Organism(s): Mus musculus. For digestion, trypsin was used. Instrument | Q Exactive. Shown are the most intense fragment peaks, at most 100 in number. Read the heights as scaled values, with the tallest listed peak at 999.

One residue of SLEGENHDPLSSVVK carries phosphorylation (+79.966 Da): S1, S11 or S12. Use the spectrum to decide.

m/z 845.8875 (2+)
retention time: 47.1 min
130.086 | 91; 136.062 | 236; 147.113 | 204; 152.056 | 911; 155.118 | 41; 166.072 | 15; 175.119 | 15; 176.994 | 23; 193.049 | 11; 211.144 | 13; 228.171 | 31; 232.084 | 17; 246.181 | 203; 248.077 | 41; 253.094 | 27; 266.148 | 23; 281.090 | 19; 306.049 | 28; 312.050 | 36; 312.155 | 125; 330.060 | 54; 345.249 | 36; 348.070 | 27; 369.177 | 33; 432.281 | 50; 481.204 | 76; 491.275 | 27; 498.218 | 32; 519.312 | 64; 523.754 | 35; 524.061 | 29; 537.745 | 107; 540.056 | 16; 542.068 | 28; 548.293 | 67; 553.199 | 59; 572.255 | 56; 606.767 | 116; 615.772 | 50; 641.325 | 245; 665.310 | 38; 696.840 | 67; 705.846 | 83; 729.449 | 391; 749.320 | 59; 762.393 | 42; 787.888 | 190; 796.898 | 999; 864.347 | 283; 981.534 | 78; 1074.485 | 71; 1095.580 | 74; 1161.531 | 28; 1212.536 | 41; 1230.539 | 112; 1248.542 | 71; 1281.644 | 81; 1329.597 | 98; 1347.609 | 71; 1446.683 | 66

The ion evidence from y12^2 at 641.325, y13^2 at 705.846 and y7 at 729.449 matches a modified S1 and not a modification on S11. Putting the modification on S1 matches y12^2 at 641.325, y13^2 at 705.846 and y7 at 729.449; putting it on S12 does not. The modification is assigned to S1: S(+79.97)LEGENHDPLSSVVK.

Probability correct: 0.99
Matched peaks: 130.086 is y1-17 | 147.113 is y1 | 211.144 is PL internal | 228.171 is y2-18 | 246.181 is y2 | 253.094 is a2 | 281.090 is b2 | 312.155 is b3-98 | 345.249 is y3 | 369.177 is b4-98 | 432.281 is y4 | 481.204 is b9-98^2 | 491.275 is y9^2 | 498.218 is b5-98 | 519.312 is y5 | 537.745 is b10-98^2 | 548.293 is y10^2 | 641.325 is y12^2 | 696.840 is y13-18^2 | 705.846 is y13^2 | 729.449 is y7 | 749.320 is b7-98 | 762.393 is y14^2 | 796.898 is precursor-98^2 | 864.347 is b8-98 | 981.534 is y9 | 1074.485 is b10-98 | 1095.580 is y10 | 1248.542 is b12-98 | 1281.644 is y12 | 1347.609 is b13-98 | 1446.683 is b14-98